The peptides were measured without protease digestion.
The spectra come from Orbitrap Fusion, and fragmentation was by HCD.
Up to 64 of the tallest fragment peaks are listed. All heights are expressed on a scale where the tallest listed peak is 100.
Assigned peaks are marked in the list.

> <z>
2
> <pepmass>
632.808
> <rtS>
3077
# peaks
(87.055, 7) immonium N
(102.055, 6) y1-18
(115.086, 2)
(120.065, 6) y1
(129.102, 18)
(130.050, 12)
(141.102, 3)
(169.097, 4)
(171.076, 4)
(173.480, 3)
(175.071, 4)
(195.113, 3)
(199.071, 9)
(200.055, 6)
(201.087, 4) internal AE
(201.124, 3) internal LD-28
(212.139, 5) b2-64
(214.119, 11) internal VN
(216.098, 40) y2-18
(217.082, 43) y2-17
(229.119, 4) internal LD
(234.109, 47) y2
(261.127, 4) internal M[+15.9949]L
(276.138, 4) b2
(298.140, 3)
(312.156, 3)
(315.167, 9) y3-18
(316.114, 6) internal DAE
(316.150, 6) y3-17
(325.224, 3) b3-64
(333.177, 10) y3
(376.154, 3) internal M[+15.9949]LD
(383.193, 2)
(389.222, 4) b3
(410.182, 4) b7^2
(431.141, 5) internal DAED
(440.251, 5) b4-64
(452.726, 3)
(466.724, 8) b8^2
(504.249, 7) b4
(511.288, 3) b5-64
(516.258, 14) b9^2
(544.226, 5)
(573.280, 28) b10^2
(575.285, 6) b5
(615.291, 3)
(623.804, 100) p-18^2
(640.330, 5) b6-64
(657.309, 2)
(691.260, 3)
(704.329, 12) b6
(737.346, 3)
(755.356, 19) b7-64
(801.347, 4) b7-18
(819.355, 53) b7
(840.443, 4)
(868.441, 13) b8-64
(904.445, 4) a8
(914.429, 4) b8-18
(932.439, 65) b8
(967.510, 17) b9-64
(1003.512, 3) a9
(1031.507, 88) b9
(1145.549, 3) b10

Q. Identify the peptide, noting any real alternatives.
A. KM[+15.9949]LDAEDIVNT
Assignment confidence: 99%